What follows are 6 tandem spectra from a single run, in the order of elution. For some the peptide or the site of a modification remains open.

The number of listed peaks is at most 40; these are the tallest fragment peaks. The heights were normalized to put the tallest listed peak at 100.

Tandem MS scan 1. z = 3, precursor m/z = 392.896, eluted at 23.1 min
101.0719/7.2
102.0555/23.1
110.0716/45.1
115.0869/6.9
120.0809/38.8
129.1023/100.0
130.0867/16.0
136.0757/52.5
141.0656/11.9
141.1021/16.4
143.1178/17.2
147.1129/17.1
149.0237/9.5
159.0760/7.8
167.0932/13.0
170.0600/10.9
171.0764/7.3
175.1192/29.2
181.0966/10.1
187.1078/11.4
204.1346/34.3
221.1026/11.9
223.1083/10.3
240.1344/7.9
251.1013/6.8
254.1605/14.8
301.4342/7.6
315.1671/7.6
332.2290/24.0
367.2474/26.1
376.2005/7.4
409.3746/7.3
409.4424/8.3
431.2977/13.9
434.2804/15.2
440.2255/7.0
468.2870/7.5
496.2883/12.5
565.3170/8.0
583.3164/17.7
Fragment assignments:
| m/z | ion |
|---|---|
| 147.1129 | y1 |
| 332.2290 | y2 |
| 431.2977 | y3 |
| 254.1605 | b2 |
| 367.2474 | b3 |
| 496.2883 | b4 |
| 583.3164 | b5 |
| 129.1023 | y1-18 |
| 130.0867 | y1-17 |
| 175.1192 | b3-18^2 |
| 240.1344 | b4-17^2 |
| 102.0555 | imm E |
| 136.0757 | imm Y |
Peptide call: RPLESYVK[+57.0215]K - 75%

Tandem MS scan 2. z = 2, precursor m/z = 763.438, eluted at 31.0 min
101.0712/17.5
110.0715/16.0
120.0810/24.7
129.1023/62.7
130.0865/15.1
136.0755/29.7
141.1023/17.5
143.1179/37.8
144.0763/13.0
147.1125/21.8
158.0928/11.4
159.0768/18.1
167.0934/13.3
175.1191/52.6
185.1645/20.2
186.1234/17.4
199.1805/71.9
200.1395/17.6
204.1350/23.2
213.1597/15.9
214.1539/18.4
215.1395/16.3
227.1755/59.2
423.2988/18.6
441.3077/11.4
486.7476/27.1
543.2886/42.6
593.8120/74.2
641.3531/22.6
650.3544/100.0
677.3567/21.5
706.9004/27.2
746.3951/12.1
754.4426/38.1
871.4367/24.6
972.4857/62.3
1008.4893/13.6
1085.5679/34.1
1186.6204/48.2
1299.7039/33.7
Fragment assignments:
| m/z | ion |
|---|---|
| 175.1191 | y1 |
| 677.3567 | y7 |
| 871.4367 | y8 |
| 972.4857 | y9 |
| 486.7476 | y9^2 |
| 1085.5679 | y10 |
| 543.2886 | y10^2 |
| 1186.6204 | y11 |
| 593.8120 | y11^2 |
| 1299.7039 | y12 |
| 650.3544 | y12^2 |
| 706.9004 | y13^2 |
| 227.1755 | b2 |
| 441.3077 | b4 |
| 158.0928 | y1-17 |
| 641.3531 | y12-18^2 |
| 423.2988 | b4-18 |
| 199.1805 | a2 |
| 159.0768 | SA internal |
| 215.1395 | LT internal |
| 110.0715 | imm H |
Peptide call: LILTLTH[+57.0215]GSAVSTR - 75%

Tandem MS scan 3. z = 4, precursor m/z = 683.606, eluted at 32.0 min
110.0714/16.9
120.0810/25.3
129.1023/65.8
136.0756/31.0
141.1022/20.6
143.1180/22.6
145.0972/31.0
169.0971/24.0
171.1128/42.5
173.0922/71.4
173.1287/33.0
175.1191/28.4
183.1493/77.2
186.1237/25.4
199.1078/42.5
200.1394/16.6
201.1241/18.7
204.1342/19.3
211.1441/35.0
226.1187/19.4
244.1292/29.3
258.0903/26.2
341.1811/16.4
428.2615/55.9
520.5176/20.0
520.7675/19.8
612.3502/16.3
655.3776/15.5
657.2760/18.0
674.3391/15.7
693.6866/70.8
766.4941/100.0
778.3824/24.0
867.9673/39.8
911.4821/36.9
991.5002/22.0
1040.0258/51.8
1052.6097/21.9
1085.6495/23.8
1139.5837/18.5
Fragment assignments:
| m/z | ion |
|---|---|
| 175.1191 | y1 |
| 428.2615 | y4 |
| 186.1237 | y5^3 |
| 766.4941 | y7 |
| 1085.6495 | y10 |
| 655.3776 | y12^2 |
| 867.9673 | y16^2 |
| 911.4821 | y17^2 |
| 991.5002 | y18^2 |
| 1040.0258 | y19^2 |
| 693.6866 | y19^3 |
| 173.0922 | b2 |
| 244.1292 | b3 |
| 341.1811 | b4 |
| 226.1187 | b3-18 |
| 145.0972 | a2 |
| 141.1022 | AP-28 internal |
| 169.0971 | AP internal |
| 171.1128 | PT-28 internal |
| 183.1493 | PL-28 internal |
| 199.1078 | PT internal |
| 211.1441 | PL internal |
| 258.0903 | PC[+57.0215] internal |
| 110.0714 | imm H |
| 136.0756 | imm Y |
Peptide call: TAAPLPTPC[+57.0215]SPNDVSHGYVPIKPGVR at M+1 - 99%
Modified residues: carbamidomethylation on C9
Formula: C121H192N34O36S
Protein: Bifunctional epoxide hydrolase 2 (EPHX2, F7C407)
Location: 224-249
Species: Equus caballus
Residues whose order the peaks leave open: T1-A2, L5-T7, P11-V14, S15-H16, G17-V19, P20-I21, P23-V25

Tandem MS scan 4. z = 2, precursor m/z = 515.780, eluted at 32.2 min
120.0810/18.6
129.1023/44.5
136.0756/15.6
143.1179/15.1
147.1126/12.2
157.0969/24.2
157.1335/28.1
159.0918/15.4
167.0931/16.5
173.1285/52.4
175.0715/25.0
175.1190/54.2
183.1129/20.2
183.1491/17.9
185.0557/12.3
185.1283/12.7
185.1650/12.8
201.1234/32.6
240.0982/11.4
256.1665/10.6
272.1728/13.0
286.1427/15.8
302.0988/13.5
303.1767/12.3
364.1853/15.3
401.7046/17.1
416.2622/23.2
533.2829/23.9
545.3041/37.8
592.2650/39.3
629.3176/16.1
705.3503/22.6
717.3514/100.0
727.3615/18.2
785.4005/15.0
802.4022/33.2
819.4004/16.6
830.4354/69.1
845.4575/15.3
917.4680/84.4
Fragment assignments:
| m/z | ion |
|---|---|
| 175.1190 | y1 |
| 303.1767 | y2 |
| 416.2622 | y3 |
| 545.3041 | y4 |
| 717.3514 | y5 |
| 830.4354 | y6 |
| 917.4680 | y7 |
| 201.1234 | b2 |
| 183.1129 | b2-18 |
| 173.1285 | a2 |
| 302.0988 | D[+57.0215]E internal |
Peptide call: LSLD[+57.0215]ELQR - 75%

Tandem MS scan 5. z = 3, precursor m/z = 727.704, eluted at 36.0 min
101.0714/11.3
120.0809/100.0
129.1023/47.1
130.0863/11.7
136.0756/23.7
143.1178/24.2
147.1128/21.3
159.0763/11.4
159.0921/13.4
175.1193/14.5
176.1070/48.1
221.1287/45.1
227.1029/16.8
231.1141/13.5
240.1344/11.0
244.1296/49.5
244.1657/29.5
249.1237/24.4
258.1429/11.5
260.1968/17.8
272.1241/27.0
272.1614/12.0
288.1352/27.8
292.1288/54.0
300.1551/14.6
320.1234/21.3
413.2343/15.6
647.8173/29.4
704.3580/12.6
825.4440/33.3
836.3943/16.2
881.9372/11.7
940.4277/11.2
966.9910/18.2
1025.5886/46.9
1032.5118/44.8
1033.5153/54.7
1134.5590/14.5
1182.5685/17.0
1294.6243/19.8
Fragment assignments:
| m/z | ion |
|---|---|
| 147.1128 | y1 |
| 260.1968 | y2 |
| 1025.5886 | y9 |
| 881.9372 | y15^2 |
| 966.9910 | y17^2 |
| 249.1237 | b2 |
| 129.1023 | y1-18 |
| 130.0863 | y1-17 |
| 231.1141 | b2-18 |
| 288.1352 | b3-18 |
| 221.1287 | a2 |
| 272.1614 | TGI internal |
| 120.0809 | imm F |
| 136.0756 | imm Y |
Peptide call: FTGIDSDYEKPETPELVLK - 90%
Modified residues: none
Formula: C99H153N21O34
Protein: 3'-phosphoadenosine 5'-phosphosulfate synthase 2 (PAPSS2, A0A3Q2HJZ9)
Location: 175-193
Species: Equus caballus
Residues whose order the peaks leave open: F1-T2, G3-I4, D5-K10, P11-V17

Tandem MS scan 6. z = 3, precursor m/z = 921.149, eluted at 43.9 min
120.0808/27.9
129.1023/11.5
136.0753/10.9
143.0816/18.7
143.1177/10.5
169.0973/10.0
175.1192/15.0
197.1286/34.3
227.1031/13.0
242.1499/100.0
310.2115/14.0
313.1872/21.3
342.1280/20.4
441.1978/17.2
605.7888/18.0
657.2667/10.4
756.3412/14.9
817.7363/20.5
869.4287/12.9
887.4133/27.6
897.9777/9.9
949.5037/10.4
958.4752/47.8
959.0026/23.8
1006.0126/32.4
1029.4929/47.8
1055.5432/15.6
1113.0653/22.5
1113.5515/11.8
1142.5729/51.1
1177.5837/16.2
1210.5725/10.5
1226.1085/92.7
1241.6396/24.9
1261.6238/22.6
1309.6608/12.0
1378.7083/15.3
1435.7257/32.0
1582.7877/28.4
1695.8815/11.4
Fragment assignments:
| m/z | ion |
|---|---|
| 1309.6608 | y11 |
| 129.1023 | y1-18 |
| 949.5037 | y17-18^2 |
| 197.1286 | b2-18 |
| 310.2115 | b3-18 |
| 120.0808 | imm F |
Peptide call: LTLVC[+57.0215]STAPGPLELDLTGD[+57.0215]LESFKK - 10% / LTLVC[+57.0215]STAPGPLELDLTGDLE[+57.0215]SFKK - 10% / LTLVC[+57.0215]STAPGPLELD[+57.0215]LTGDLESFKK - 10%
The doubt is over which residue is modified.

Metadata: Sample species: Equus caballus. Recorded for this sample: material: embryo (conceptus). Protease: trypsin. Instrument: Q Exactive HF (fragmentation by HCD).